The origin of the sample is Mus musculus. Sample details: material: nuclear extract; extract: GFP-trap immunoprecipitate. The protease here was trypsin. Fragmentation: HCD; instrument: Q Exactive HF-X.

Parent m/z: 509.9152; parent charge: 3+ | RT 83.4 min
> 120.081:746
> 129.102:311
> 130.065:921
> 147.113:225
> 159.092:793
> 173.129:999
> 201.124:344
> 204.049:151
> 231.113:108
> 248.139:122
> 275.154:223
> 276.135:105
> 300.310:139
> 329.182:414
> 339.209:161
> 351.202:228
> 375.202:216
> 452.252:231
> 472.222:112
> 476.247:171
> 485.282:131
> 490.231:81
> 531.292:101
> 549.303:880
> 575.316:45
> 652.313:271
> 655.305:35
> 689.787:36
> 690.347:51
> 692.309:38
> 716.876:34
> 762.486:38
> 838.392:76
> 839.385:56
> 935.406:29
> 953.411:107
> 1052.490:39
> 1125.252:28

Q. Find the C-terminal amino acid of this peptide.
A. K = lysine.

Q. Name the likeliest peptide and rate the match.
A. {"SIQFVDWCPTGFK": "99%"}

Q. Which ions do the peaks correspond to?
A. 120.081 immonium F; 129.102 y(1)-18; 147.113 y(1); 159.092 immonium W; 173.129 a(2); 201.124 b(2); 248.139 QF-28 internal; 275.154 y(5)^2; 276.135 QF internal; 329.182 b(3); 351.202 y(3); 375.202 QFV internal; 452.252 y(4); 476.247 b(4); 490.231 QFVD internal; 531.292 y(5)-18; 549.303 y(5); 575.316 b(5); 652.313 y(6); 655.305 y(11)-18^2; 690.347 b(6); 838.392 y(7); 935.406 y(8)-18; 953.411 y(8); 1052.490 y(9)

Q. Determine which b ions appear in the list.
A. b2, b3, b4, b5 and b6.

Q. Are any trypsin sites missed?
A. The peptide contains none.

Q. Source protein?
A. Tubulin alpha-1B chain (Tuba1b, P05213), residues 340 to 352; the same sequence is also encoded elsewhere (other genes: 1).

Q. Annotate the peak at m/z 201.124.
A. The peak at m/z 201.124 belongs to b(2), i.e. the first 2 residues (SI), charge 1+.